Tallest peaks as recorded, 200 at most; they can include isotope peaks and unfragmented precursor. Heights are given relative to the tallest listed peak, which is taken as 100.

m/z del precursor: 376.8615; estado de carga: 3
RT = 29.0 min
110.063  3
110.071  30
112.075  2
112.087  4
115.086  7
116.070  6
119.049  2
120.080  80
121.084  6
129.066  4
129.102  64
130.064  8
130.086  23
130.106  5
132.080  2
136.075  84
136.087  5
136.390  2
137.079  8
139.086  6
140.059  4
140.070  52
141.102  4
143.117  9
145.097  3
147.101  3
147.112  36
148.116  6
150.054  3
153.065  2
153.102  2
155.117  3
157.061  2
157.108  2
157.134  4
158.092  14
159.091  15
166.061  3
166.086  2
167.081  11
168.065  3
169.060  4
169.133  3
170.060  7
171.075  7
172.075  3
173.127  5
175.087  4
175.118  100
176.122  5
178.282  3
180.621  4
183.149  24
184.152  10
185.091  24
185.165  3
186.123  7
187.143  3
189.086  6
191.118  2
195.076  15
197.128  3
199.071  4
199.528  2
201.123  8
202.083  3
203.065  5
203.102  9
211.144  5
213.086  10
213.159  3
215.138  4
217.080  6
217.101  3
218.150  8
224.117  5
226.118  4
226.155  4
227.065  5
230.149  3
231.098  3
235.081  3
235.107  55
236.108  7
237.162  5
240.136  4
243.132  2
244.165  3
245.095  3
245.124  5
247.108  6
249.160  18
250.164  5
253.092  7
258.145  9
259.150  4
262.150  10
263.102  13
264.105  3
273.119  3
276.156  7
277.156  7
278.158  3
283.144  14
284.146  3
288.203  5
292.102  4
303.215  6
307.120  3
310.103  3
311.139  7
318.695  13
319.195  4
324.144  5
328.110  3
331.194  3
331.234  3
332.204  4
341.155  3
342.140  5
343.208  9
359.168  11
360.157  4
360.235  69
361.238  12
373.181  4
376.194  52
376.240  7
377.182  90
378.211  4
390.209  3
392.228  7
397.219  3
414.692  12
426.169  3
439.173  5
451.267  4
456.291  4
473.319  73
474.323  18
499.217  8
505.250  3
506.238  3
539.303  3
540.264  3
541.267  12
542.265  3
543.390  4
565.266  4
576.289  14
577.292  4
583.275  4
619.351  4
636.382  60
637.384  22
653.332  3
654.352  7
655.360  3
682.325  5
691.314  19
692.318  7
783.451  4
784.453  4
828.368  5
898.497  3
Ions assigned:
175.118 y(1)
303.215 y(2)
360.235 y(3)
180.621 y(3)++
473.319 y(4)
237.162 y(4)++
636.382 y(5)
318.695 y(5)++
783.451 y(6)
392.228 y(6)++
231.098 b(2)
157.108 y(1)-H2O
158.092 y(1)-NH3
343.208 y(3)-NH3
456.291 y(4)-NH3
619.351 y(5)-NH3
213.086 b(2)-H2O
328.110 b(3)-H2O
203.102 a(2)
186.123 GK internal
189.086 TD-CO internal
199.071 TD-H2O internal
217.080 TD internal
235.107 DF-CO internal
249.160 YL-CO internal
263.102 DF internal
277.156 YL internal
283.144 FY-CO internal
311.139 FY internal
426.169 DFY internal
112.087 imm(R-NH3)
120.080 imm(F)
136.075 imm(Y)
121.084 imm(F) 13C
137.079 imm(Y) 13C
176.122 y(1) 13C
236.108 DF-CO internal 13C
250.164 YL-CO internal 13C
264.105 DF internal 13C
284.146 FY-CO internal 13C
319.195 y(5)++ 13C
361.238 y(3) 13C
474.323 y(4) 13C
637.384 y(5) 13C
784.453 y(6) 13C
Candidate: ETDFYLGKR [99%]
Modified residues: none | Monoisotopic mass: 1127.5611 Da | Share of listed intensity explained: 46% | Bonds covered: 7 of 8 | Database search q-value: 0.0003 | Order not shown by the fragments: E1-T2

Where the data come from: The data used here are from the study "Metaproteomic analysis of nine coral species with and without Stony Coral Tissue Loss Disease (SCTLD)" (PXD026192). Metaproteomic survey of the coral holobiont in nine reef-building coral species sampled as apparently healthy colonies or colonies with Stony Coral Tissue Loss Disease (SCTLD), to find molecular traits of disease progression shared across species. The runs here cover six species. Sample conditions: organism: Dichocoenia stokesii; material: coral nubbin (tissue with skeleton). The peptides come from proteins digested with trypsin. Spectrometer: Orbitrap Fusion Lumos.